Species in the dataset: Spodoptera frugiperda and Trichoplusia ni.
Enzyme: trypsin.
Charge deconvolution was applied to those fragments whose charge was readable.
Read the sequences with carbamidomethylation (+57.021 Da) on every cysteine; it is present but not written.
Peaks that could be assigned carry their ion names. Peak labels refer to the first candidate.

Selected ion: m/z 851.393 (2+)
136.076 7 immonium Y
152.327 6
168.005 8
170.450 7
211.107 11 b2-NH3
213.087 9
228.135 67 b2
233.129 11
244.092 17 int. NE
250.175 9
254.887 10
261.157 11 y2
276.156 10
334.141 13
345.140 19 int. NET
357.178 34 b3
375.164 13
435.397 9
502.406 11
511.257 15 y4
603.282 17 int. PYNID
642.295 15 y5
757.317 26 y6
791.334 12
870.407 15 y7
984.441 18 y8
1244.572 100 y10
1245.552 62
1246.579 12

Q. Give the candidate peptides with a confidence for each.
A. LNETPYNIDMSYNK
Confidence in the match: very strong

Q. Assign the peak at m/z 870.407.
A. m/z 870.407: y7, the last 7 residues (IDMSYNK), charge 1+.

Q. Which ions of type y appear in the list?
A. y2, y4, y5, y6, y7, y8 and y10.

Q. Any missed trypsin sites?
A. No missed sites.